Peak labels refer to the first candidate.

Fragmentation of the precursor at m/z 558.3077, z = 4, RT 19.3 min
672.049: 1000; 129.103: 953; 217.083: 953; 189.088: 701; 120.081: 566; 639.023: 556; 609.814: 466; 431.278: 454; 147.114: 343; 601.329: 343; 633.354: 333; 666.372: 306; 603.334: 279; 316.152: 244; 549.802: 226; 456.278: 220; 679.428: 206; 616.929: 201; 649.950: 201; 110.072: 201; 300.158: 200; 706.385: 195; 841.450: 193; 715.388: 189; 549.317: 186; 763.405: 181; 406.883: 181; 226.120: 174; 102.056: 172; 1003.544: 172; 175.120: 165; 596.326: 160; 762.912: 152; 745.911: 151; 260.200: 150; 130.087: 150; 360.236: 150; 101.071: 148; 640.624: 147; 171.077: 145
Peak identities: [(147.114, "y1+ +K"), (360.236, "y3+ +GR"), (431.278, "y4+ +A"), (609.814, "y11++"), (406.883, "y11+++"), (601.329, "y16+++"), (639.023, "y17+++ +L"), (672.049, "y18+++ +V"), (217.083, "b2+ +SE"), (316.152, "b3+ +V"), (762.912, "b14++"), (129.103, "y1-H2O+"), (130.087, "y1-NH3+"), (189.088, "a2+"), (101.071, "immonium Q"), (102.056, "immonium E"), (120.081, "immonium F")]
Best match: SEVLGRIEKPSVDNFQAGRK
Confidence in the match: strong
Modified residues: none; Monoisotopic mass: 2229.1866 Da; Precursor error: +6.8 ppm; Precursor neutral mass: 2229.202 Da; Order not fixed by the main ion series: S1-E2, G5-K9, P10-N14, F15-Q16, G18-R19

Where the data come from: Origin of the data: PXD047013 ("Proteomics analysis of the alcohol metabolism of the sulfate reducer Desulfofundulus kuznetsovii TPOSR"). Sample source (organism): Desulfofundulus sp. TPOSR. Sample conditions: strain: TPOSR (DSM 110707); genome: GCF_011393055.1; material: cells; treatment: lactate (20 mM) as electron donor; time: mid-exponential phase. Digestion of the proteins employed trypsin. MS2 spectra: HCD, acquired on Orbitrap Exploris 480.